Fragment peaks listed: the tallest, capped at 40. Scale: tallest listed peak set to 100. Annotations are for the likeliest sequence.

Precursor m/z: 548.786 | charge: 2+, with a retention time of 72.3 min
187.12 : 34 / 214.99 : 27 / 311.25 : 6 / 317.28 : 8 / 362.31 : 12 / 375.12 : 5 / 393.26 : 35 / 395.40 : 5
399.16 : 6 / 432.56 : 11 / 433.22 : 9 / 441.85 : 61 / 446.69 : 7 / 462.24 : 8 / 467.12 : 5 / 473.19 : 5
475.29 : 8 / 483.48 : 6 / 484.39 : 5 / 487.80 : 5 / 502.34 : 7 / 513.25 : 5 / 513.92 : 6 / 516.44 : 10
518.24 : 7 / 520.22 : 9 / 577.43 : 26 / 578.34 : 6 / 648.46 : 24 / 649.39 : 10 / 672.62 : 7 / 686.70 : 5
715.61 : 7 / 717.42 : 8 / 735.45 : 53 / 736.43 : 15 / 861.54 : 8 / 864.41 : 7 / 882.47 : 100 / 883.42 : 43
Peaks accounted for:
mz,ion
375.12,y3
462.24,y4
577.43,y5
648.46,y6
735.45,y7
882.47,y8
441.85,y8^2
214.99,b2
362.31,b3
520.22,b5
717.42,y7-H2O
864.41,y8-H2O
502.34,b5-H2O
187.12,a2
578.34,y5 iso1
649.39,y6 iso1
736.43,y7 iso1
883.42,y8 iso1
Candidates, best first:
* TLFSADSISR | confident, 99%
Molecular formula: C47H77N13O17 | Theoretical neutral mass: 1095.5560 Da | Bond coverage: 6 of 9 | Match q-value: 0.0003 | Precursor neutral mass: 1095.557 Da

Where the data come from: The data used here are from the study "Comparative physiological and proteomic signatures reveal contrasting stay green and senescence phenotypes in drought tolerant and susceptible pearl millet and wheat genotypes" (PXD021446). Species listed for the study: Triticum aestivum and [Pennisetum] glaucum subsp. monodii. Experimental condition: extract: total protein, SDS-PAGE pre-fractionated, in-gel tryptic digest. Peptides were generated by digestion with trypsin. The fragmentation method was CID, and the measurements were made on LTQ Orbitrap Elite. Low-resolution MS/MS; allow 0.5 m/z on fragment masses.